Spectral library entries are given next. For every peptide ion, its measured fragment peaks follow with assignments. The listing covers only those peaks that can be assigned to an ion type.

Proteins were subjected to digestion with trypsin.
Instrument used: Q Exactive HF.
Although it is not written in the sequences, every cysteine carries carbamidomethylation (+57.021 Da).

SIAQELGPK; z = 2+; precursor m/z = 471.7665
70.066/44 <imm P>
84.045/23 <imm E-H2O>
84.081/62 <imm K-NH3>
86.097/323 <imm L/I>
101.071/22 <imm Q>
129.102/72 <y1-H2O>
130.086/44 <y1-NH3>
143.118/302 <LG-CO internal>
147.113/72 <y1>
155.081/17 <GP internal>
171.113/62 <LG internal>
173.128/1000 <a2>
200.103/40 <AQ internal>
201.123/138 <b2>
226.154/32 <y2-H2O>
244.165/99 <y2>
258.109/19 <QE internal>
301.187/175 <y3>
329.146/49 <AQE internal>
414.272/93 <y4>
525.300/15 <y5-H2O>
543.312/58 <y5>
654.345/35 <y6-NH3>
671.372/36 <y6>
742.408/232 <y7>
How sure: confident

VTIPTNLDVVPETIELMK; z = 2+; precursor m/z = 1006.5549
147.113/152 <y1>
173.128/132 <a2>
183.113/274 <b2-H2O>
201.123/249 <b2>
278.152/143 <y2>
295.140/222 <PTN-H2O internal>
296.195/116 <b3-H2O>
310.138/113 <PET-H2O internal>
313.150/462 <PTN internal>
328.148/147 <PET internal>
343.159/103 <NLD internal>
441.231/91 <PETI internal>
442.227/90 <NLDV internal>
520.282/155 <y4>
541.260/446 <PTNLD internal>
570.278/222 <PETIE internal>
640.329/259 <PTNLDV internal>
683.360/187 <PETIEL internal>
734.404/99 <y6>
960.505/1000 <y8>
1059.569/392 <y9>
1158.643/185 <y10>
1273.672/308 <y11>
1386.728/95 <y12>
1387.738/96 <y12 M+1>
How sure: confident

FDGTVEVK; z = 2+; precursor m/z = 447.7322
72.081/62 <imm V>
84.081/31 <imm K-NH3>
120.081/1000 <imm F>
129.102/62 <y1-H2O>
130.087/34 <y1-NH3>
147.113/72 <y1>
201.124/22 <TV internal>
228.171/11 <y2-H2O>
229.118/40 <VE internal>
235.107/107 <a2>
240.133/47 <GTV-H2O internal>
246.181/95 <y2>
256.091/20 <DGT-H2O internal>
258.143/15 <GTV internal>
263.102/53 <b2>
274.102/22 <DGT internal>
330.167/10 <TVE internal>
357.212/45 <y3-H2O>
373.173/13 <DGTV internal>
375.223/31 <y3>
387.188/40 <GTVE internal>
474.292/22 <y4>
632.360/60 <y6>
747.390/37 <y7>
How sure: confident

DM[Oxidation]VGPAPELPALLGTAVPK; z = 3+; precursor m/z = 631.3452
147.113/503 <y1>
244.166/1000 <y2>
254.150/104 <VGP internal>
263.069/363 <b2>
282.180/385 <LPA internal>
325.186/185 <VGPA internal>
329.184/148 <GTAV internal>
340.185/241 <PEL internal>
395.193/87 <PAPE internal>
452.213/107 <b5-CH4SO>
483.801/92 <y10 2+>
523.248/202 <b6-CH4SO>
572.339/380 <y6>
587.243/355 <b6>
685.421/215 <y7>
798.502/77 <y8>
813.339/93 <b8>
869.543/172 <y9>
926.425/93 <b9>
966.602/339 <y10>
How sure: confident

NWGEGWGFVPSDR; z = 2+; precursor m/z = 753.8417
120.081/61 <imm F>
159.092/539 <imm W>
175.119/566 <y1>
187.071/41 <GE internal>
244.108/50 <WG internal>
273.135/914 <a2>
283.119/62 <b2-H2O>
284.101/213 <b2-NH3>
301.129/390 <b2>
358.151/116 <b3>
456.219/41 <y4-H2O>
457.204/249 <y4-NH3>
474.231/1000 <y4>
573.299/223 <y5>
720.364/138 <y6>
777.387/746 <y7>
963.469/179 <y8>
1020.486/529 <y9>
1149.532/202 <y10>
1206.549/678 <y11>
How sure: confident

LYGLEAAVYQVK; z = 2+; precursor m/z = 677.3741
101.071/69 <imm Q>
102.055/77 <imm E>
129.102/166 <y1-H2O>
130.086/84 <y1-NH3>
136.075/1000 <imm Y>
143.118/93 <GL-CO internal>
147.113/159 <y1>
171.112/115 <GL internal>
221.091/67 <YG internal>
228.133/42 <QV internal>
242.149/52 <AAV internal>
246.180/72 <y2>
249.159/511 <a2>
277.154/164 <b2>
292.128/112 <YQ internal>
300.155/50 <GLE internal>
334.176/257 <b3>
356.228/38 <y3-H2O>
357.212/65 <y3-NH3>
371.189/54 <GLEA internal>
374.242/52 <y3>
391.195/64 <VYQ internal>
537.302/196 <y4>
636.369/54 <y5>
707.409/78 <y6>
778.445/131 <y7>
907.487/99 <y8>
1077.585/138 <y10>
How sure: confident